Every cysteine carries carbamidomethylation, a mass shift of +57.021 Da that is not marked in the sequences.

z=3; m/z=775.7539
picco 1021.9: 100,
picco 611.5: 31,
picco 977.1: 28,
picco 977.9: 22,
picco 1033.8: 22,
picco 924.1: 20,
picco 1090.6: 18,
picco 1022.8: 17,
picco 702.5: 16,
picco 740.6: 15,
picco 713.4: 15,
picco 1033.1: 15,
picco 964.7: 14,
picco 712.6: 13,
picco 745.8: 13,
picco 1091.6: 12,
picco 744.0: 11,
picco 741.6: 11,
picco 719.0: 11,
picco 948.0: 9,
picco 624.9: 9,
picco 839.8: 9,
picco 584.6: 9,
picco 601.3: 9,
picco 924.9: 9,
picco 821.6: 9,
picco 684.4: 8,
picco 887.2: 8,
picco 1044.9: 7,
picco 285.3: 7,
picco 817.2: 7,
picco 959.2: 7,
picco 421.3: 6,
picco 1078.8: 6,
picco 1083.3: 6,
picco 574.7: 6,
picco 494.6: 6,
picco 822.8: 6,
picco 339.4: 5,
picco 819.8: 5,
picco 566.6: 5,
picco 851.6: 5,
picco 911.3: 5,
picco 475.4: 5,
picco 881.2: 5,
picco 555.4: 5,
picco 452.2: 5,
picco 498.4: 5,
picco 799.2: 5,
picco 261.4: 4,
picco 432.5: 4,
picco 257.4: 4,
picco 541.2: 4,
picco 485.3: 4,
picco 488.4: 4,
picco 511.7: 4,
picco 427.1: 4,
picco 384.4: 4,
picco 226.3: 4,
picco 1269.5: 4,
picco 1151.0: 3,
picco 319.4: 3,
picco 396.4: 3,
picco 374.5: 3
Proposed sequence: no peptide assigned
Precursor neutral mass: 2324.240 Da

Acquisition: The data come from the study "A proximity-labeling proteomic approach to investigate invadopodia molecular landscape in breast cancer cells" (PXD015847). The sample was prepared from Homo sapiens. The sample: strain: MDA-MB-231; material: cells; extract: avidin pulldown of biotinylated proteins. Proteolytic enzyme: trypsin. The mass spectrometer was LTQ Orbitrap Velos. Fragment masses are of low resolution, good to about 0.5 m/z.